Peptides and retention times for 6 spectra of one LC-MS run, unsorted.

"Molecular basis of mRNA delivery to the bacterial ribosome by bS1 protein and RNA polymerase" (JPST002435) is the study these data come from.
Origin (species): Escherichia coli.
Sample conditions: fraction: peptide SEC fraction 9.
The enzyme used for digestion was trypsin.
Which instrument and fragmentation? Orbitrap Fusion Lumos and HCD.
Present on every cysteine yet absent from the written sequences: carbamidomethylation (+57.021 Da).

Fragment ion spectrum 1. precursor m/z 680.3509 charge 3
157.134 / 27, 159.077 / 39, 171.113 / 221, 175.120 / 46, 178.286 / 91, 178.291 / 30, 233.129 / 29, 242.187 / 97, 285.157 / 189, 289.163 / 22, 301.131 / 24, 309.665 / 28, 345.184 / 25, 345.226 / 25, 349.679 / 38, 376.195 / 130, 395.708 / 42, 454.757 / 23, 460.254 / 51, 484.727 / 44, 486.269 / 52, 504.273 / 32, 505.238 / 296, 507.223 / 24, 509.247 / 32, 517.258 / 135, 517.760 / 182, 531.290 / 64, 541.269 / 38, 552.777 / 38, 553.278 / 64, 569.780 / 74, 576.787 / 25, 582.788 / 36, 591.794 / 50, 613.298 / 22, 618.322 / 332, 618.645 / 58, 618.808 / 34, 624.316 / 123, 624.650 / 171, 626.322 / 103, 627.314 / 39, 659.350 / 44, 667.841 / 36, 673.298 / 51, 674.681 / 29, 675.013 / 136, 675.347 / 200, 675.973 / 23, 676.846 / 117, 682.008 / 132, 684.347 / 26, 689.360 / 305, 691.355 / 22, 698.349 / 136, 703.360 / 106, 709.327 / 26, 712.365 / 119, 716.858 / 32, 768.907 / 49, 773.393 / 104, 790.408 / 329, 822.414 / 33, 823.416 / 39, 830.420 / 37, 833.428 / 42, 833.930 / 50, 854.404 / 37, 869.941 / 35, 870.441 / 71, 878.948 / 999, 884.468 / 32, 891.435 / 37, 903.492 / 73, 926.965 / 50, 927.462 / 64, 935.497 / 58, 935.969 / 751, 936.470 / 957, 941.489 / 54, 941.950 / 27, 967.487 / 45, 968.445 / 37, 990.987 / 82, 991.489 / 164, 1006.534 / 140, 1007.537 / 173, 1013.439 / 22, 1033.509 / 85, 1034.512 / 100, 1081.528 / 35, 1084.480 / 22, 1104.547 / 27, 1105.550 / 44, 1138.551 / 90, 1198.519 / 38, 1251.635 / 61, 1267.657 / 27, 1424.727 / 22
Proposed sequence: SANGELHLIAPYNQADAVR - confident
Annotation: 159.08 b2 | 175.12 y1 | 345.23 y3 | 460.25 y4 | 517.26 y9++ | 531.29 y5 | 552.78 y10++ | 659.35 y6 | 674.68 parent-NH3+++ | 709.33 b7 | 773.39 y7 | 822.41 b8 | 935.50 b9 | 1006.53 b10 | 1007.54 b10 isotope | 1033.51 y9 | 1034.51 y9 isotope | 1104.55 y10
Recorded at 54.0 min

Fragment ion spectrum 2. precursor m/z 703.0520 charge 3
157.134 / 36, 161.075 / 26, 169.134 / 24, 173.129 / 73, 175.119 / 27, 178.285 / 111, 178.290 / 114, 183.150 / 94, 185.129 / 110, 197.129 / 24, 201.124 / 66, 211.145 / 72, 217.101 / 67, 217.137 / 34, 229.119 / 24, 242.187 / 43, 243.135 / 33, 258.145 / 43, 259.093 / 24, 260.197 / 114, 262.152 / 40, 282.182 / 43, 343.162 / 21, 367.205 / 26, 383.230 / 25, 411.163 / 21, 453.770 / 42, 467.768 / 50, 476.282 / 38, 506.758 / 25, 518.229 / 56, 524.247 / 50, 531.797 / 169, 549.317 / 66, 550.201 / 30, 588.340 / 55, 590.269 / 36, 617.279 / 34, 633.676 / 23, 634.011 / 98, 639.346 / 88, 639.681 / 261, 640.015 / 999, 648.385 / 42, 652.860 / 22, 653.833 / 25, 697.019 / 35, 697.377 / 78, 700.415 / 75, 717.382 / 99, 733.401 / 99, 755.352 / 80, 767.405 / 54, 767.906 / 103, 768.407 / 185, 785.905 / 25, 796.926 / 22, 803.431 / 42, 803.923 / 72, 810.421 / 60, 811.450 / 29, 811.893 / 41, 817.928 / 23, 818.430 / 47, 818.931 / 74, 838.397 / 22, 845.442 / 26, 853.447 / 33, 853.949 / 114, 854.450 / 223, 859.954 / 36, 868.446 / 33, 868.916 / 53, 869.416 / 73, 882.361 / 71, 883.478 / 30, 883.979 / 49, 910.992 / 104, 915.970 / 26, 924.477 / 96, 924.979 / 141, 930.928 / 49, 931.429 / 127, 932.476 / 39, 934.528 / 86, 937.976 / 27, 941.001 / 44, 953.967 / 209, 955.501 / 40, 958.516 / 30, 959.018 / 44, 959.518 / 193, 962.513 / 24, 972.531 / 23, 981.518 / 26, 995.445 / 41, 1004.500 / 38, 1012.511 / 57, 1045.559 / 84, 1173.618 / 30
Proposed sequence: LAVRPYPHQLEEWVELK - confident
Annotation: 157.13 a2 | 185.13 b2 | 242.19 y2-H2O | 260.20 y2 | 467.77 b8++ | 531.80 b9++ | 588.34 b10++ | 652.86 b11++ | 697.38 parent-NH3+++ | 700.42 b6 | 717.38 b12++ | 785.91 y12++ | 803.43 y6 | 810.42 b13++ | 859.95 b14++ | 915.97 b15-NH3++ | 924.48 b15++ | 924.98 b15++ isotope | 932.48 y7 | 934.53 b8 | 1045.56 y8 | 1173.62 y9
Recorded at 64.9 min

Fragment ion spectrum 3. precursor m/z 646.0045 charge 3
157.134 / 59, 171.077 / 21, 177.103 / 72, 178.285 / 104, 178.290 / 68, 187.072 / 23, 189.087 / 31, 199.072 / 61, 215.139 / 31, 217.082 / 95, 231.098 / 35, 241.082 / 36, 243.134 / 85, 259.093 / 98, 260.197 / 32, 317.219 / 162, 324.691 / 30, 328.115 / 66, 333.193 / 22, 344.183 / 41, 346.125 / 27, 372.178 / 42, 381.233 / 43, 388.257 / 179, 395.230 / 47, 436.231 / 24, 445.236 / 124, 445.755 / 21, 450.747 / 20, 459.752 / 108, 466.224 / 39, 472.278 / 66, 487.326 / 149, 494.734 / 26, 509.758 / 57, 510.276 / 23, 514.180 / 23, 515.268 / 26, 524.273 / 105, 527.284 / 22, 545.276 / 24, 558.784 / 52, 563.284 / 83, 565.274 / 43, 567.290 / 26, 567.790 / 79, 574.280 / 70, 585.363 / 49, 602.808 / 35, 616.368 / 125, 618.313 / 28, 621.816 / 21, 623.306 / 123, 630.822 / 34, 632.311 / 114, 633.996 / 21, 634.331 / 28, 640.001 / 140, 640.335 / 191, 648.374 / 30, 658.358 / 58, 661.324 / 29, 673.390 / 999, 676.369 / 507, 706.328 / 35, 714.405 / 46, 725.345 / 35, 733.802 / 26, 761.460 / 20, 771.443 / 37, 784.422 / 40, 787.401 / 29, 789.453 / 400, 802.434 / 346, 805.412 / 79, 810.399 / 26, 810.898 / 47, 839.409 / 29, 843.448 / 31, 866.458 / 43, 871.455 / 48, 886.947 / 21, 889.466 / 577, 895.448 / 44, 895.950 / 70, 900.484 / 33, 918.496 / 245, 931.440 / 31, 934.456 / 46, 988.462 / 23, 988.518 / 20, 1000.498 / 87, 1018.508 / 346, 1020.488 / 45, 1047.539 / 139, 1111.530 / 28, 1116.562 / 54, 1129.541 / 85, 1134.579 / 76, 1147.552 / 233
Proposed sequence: GFKTEIIEESEGEVAGIK - confident
Annotation: 177.10 a2 | 187.07 internal EG | 189.09 internal ES-CO | 199.07 internal ES-H2O | 215.14 internal EI-CO | 217.08 internal ES | 231.10 internal TE | 241.08 internal EE-H2O | 243.13 internal EI | 259.09 internal EE | 260.20 y2 | 317.22 y3 | 328.12 internal EES-H2O | 333.19 b3 | 344.18 internal TEI | 346.13 internal EES | 372.18 internal IEE | 388.26 y4 | 395.23 b7++ | 436.23 y9-H2O++ | 445.24 y9++ | 450.75 b8-H2O++ | 459.75 b8++ | 472.28 internal KTEI | 487.33 y5 | 509.76 y10++ | 515.27 b9-H2O++ | 524.27 b9++ | 545.28 b5-H2O | 558.78 b10-H2O++ | 563.28 b5 | 565.27 y11-H2O++ | 567.79 b10++ | 574.28 y11++ | 616.37 y6 | 621.82 y12-H2O++ | 623.31 b11-H2O++ | 630.82 y12++ | 632.31 b11++ | 640.00 parent-H2O+++ | 640.34 parent-H2O+++ isotope | 648.37 a6 | 658.36 b6-H2O | 673.39 y7 | 676.37 b6 | 725.35 b13++ | 761.46 a7 | 771.44 b7-H2O | 784.42 y8-H2O | 789.45 b7 | 802.43 y8 | 810.40 b15++ | 810.90 b15++ isotope | 866.46 y16++ | 871.46 y9-H2O | 889.47 y9 | 895.45 b17++ | 895.95 b17++ isotope | 900.48 b8-H2O | 918.50 b8 | 1000.50 y10-H2O | 1018.51 y10 | 1047.54 b9 | 1116.56 b10-H2O | 1129.54 y11-H2O | 1134.58 b10 | 1147.55 y11
Recorded at 60.7 min

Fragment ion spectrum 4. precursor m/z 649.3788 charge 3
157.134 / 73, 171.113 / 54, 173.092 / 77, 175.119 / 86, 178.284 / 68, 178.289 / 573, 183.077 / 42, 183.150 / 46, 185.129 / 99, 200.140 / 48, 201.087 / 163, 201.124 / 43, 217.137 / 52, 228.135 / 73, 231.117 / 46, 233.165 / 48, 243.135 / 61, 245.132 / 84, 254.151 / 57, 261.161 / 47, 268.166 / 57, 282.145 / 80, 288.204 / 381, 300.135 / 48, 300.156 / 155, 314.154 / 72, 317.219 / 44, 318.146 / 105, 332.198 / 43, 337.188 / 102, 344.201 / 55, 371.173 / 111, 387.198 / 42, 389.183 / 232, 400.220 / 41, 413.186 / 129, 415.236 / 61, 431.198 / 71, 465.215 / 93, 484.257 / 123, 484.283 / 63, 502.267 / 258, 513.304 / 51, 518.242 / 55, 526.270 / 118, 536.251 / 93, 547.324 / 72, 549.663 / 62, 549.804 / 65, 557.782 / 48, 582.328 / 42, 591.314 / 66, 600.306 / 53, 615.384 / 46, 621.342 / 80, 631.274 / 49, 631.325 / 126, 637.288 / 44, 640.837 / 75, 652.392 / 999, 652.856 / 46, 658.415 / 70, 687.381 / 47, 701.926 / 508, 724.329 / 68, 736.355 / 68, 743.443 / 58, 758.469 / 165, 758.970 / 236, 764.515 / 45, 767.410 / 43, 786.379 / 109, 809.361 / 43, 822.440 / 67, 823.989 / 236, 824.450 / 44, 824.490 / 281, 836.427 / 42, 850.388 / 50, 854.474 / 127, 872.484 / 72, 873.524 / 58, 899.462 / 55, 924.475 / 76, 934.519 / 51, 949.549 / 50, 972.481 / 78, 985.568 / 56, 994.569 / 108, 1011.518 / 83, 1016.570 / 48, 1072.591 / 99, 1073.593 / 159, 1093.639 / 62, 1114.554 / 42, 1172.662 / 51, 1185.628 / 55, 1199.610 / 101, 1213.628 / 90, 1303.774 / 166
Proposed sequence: EAVMIVPIVDDHLILIR - confident
Annotation: 173.09 a2 | 175.12 y1 | 183.08 b2-H2O | 201.09 b2 | 282.15 b3-H2O | 288.20 y2 | 300.16 b3 | 344.20 internal VMI | 413.19 b4-H2O | 415.24 internal AVMI | 431.20 b4 | 526.27 b5-H2O | 547.32 y9++ | 549.66 y14+++ | 652.39 y11++ | 701.93 y12++ | 758.47 y13++ | 758.97 y13++ isotope | 764.52 y6 | 823.99 y14++ | 824.49 y14++ isotope | 873.52 y15++ | 994.57 y8 | 1093.64 y9 | 1303.77 y11
Recorded at 95.7 min

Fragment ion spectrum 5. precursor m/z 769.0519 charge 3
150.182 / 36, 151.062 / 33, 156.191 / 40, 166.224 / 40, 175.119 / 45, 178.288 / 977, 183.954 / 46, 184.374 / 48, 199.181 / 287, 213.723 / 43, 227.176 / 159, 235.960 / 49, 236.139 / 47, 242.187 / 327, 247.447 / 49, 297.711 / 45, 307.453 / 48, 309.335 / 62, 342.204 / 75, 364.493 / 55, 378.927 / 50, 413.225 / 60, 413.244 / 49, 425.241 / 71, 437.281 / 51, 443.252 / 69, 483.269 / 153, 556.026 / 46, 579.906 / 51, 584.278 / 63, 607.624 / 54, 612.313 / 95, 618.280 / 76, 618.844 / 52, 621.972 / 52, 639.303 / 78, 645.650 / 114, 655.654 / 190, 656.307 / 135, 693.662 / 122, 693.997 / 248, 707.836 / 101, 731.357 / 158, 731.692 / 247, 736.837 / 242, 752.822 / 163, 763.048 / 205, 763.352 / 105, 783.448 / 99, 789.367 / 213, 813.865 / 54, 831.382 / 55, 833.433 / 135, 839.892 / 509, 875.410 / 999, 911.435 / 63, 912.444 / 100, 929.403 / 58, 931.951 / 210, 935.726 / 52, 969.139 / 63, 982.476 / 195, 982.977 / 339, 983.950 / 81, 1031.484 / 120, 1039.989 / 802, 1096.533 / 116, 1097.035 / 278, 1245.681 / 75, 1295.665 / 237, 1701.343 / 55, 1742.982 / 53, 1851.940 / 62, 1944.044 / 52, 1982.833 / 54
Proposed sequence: ILDTLATYHEQHRDEPGPGR - confident
Annotation: 175.12 y1 | 199.18 a2 | 227.18 b2 | 342.20 b3 | 425.24 b4-H2O | 443.25 b4 | 483.27 y5 | 612.31 y6 | 639.30 y11++ | 693.66 y18+++ | 694.00 y18+++ isotope | 707.84 y12++ | 731.36 y19+++ | 731.69 y19+++ isotope | 763.05 parent-H2O+++ | 789.37 y13++ | 831.38 y14-NH3++ | 839.89 y14++ | 875.41 y15++ | 931.95 y16++ | 982.48 y17++ | 982.98 y17++ isotope | 1031.48 y18-NH3++ | 1039.99 y18++ | 1096.53 y19++ | 1097.04 y19++ isotope
Recorded at 33.5 min

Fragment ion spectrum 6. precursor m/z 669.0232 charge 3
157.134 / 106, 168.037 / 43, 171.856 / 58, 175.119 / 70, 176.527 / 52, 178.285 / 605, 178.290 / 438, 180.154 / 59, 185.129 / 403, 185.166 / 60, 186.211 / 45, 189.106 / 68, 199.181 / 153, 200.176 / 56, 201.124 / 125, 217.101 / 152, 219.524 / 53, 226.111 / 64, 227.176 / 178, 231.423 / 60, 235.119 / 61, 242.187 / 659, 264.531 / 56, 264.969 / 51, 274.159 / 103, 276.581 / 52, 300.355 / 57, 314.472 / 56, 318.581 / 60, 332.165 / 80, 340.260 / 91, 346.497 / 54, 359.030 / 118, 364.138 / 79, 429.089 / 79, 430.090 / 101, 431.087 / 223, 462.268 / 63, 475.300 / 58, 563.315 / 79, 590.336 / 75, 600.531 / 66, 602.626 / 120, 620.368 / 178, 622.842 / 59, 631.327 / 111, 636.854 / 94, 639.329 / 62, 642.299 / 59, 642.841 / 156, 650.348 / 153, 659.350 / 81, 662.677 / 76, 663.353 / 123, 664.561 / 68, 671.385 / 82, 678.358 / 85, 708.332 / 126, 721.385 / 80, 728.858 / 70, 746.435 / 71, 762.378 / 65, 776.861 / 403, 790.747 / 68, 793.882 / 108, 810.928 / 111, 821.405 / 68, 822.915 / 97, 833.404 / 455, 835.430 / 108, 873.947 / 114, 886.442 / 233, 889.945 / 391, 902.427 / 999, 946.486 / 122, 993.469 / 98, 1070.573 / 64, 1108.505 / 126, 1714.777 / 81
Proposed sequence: ILILHADHEQNASTSTVR - confident
Annotation: 175.12 y1 | 199.18 a2 | 227.18 b2 | 340.26 b3 | 462.27 y4 | 563.32 y5 | 631.33 y17+++ | 642.84 b11++ | 650.35 y6 | 663.35 parent-NH3+++ | 678.36 b12++ | 708.33 y13++ | 721.39 y7 | 776.86 y14++ | 833.40 y15++ | 835.43 y8 | 889.95 y16++ | 946.49 y17++
Recorded at 38.0 min